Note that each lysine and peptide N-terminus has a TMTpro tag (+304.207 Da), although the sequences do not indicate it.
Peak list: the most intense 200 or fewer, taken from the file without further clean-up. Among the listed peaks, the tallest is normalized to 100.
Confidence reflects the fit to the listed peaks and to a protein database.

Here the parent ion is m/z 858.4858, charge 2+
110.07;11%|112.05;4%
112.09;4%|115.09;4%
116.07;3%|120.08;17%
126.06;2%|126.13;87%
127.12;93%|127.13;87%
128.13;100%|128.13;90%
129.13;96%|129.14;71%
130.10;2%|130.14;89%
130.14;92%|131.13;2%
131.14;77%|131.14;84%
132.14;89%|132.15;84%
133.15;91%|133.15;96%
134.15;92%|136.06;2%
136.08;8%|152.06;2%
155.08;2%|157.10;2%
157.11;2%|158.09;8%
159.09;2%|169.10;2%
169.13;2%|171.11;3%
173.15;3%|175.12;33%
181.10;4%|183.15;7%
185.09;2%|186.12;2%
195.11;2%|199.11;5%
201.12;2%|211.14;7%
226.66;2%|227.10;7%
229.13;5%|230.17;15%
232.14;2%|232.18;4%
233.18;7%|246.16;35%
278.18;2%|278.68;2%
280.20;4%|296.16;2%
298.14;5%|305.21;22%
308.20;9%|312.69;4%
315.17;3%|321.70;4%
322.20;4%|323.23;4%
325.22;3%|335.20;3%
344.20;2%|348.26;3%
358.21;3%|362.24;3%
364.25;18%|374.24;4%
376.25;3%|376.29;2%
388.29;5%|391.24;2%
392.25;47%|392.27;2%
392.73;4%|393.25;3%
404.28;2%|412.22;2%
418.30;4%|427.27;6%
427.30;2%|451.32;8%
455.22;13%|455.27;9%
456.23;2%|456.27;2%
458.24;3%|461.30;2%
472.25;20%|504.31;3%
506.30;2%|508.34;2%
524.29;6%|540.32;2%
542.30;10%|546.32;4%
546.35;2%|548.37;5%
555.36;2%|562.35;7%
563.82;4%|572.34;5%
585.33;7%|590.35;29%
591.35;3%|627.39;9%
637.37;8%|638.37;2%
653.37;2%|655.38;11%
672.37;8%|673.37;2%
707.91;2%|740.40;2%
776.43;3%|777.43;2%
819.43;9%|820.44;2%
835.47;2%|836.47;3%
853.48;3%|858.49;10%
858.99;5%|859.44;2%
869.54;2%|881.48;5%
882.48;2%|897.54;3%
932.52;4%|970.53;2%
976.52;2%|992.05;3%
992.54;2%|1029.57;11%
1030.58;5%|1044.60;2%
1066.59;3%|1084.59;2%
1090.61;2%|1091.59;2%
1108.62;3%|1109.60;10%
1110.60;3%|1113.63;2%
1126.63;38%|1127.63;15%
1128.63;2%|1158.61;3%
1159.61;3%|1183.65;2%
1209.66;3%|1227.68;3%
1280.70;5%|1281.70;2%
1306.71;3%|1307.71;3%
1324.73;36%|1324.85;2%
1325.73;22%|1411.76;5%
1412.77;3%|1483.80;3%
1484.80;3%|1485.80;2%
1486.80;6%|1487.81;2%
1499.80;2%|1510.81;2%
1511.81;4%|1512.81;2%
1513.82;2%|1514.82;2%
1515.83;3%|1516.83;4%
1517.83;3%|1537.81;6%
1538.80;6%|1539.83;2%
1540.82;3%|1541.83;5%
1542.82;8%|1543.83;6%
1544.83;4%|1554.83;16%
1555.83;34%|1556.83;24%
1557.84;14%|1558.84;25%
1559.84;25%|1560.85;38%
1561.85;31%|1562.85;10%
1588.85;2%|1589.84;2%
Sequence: SPTPPLFSLPEAR (firm)
Modifications: only the fixed ones
Formula: C73[13C]7H127N17[15N]2O22
Matched intensity: 77%
Protein match: THO complex subunit 1 (THOC1, Q96FV9)
Measured neutral mass: 1714.957 Da
Assigned peaks: 112.09 = imm. R-NH3, 120.08 = imm. F, 126.13 = reporter, 127.12 = reporter, 127.13 = reporter, 128.13 = reporter, 128.13 = reporter, 129.13 = reporter, 129.14 = reporter, 130.14 = reporter, 130.14 = reporter, 131.13 = reporter, 131.14 = reporter, 131.14 = reporter, 132.14 = reporter, 132.15 = reporter, 133.15 = reporter, 133.15 = reporter, 134.15 = reporter, 157.11 = y1-H2O, 158.09 = y1-NH3, 171.11 = int(PT-CO), 175.12 = y1, 181.10 = int(PT-H2O), 183.15 = int(PL-CO), 195.11 = int(PP), 199.11 = int(PT), 201.12 = int(SL), 211.14 = int(PL), 227.10 = int(PE), 229.13 = y2-NH3, 246.16 = y2, 296.16 = int(PTP), 298.14 = int(PEA), 305.21 = intact tag, 308.20 = int(PPL), 358.21 = int(PLF), 364.25 = a1, 392.25 = b1, 393.25 = b1 M+1, 455.22 = y4-NH3, 455.27 = int(PPLF), 456.23 = y4-NH3 M+1, 456.27 = int(PPLF) M+1, 461.30 = a2, 472.25 = y4, 506.30 = int(PTPPL), 542.30 = int(PPLFS), 562.35 = a3, 563.82 = y10²⁺, 572.34 = b3-H2O, 585.33 = y5, 590.35 = b3, 591.35 = b3 M+1, 653.37 = int(PTPPLF), 655.38 = int(PPLFSL), 672.37 = y6, 673.37 = y6 M+1, 819.43 = y7, 820.44 = y7 M+1, 858.49 = precursor²⁺, 858.99 = precursor²⁺ M+1, 869.54 = a6, 897.54 = b6, 932.52 = y8, 1029.57 = y9, 1030.58 = y9 M+1, 1044.60 = b7, 1108.62 = y10-H2O, 1109.60 = y10-NH3, 1110.60 = y10-NH3 M+1, 1113.63 = b8-H2O, 1126.63 = y10, 1127.63 = y10 M+1, 1128.63 = y10 M+2, 1209.66 = y11-H2O, 1227.68 = y11, 1306.71 = y12-H2O, 1307.71 = y12-H2O M+1, 1324.73 = y12, 1325.73 = y12 M+1

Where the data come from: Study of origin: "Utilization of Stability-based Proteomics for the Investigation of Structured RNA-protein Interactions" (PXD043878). Sample source (organism): Homo sapiens. Experimental condition: strain: LNCaP; material: nuclear lysate. The digest was prepared with trypsin. MS2 spectra: HCD, acquired on Orbitrap Exploris 480.